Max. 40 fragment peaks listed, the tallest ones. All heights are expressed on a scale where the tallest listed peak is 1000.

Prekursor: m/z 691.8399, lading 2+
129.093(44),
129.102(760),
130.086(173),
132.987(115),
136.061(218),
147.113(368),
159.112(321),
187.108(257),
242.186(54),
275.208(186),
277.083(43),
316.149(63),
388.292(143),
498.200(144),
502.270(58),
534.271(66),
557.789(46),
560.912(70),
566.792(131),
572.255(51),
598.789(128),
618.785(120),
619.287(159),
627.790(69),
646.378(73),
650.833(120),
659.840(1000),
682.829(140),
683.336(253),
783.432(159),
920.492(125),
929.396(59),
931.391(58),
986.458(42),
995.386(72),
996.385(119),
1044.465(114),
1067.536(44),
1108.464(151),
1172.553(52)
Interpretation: SVEM(+15.99)HHEELKK
Match confidence: 99%
Explained intensity: 82%
Bond coverage: 8 of 10
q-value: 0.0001
Measured neutral mass: 1381.665 Da
Order not shown by the fragments: S1-V2
Marked peaks:
129.093(44) [unknown],
129.102(760) [y1-H2O],
130.086(173) [y1-NH3],
132.987(115) [unknown],
136.061(218) [unknown],
147.113(368) [y1],
159.112(321) [a2],
187.108(257) [b2],
242.186(54) [LK internal],
275.208(186) [y2],
277.083(43) [EM(+15.99) internal],
316.149(63) [b3],
388.292(143) [y3],
498.200(144) [b8(2+)],
502.270(58) [y8-CH4SO(2+)],
534.271(66) [y8(2+)],
557.789(46) [unknown],
560.912(70) [unknown],
566.792(131) [y9-CH4SO(2+)],
572.255(51) [unknown],
598.789(128) [y9(2+)],
618.785(120) [b10(2+)],
619.287(159) [b10(2+) iso1],
627.790(69) [unknown],
646.378(73) [y5],
650.833(120) [unknown],
659.840(1000) [precursor-CH4SO(2+)],
682.829(140) [precursor-H2O(2+)],
683.336(253) [precursor-NH3(2+)],
783.432(159) [y6],
920.492(125) [y7],
929.396(59) [unknown],
931.391(58) [b8-CH4SO],
986.458(42) [unknown],
995.386(72) [b8],
996.385(119) [unknown],
1044.465(114) [unknown],
1067.536(44) [y8],
1108.464(151) [b9],
1172.553(52) [unknown]

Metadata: The specimen is from Giardia lamblia ATCC 50803. Sample details: material: trophozoite cells; medium: TYI-S-33; strain: WB-C6; genotype: parental, metronidazole sensitive. The digesting enzyme was trypsin. Mass spectrometer Q Exactive Plus, fragmentation HCD.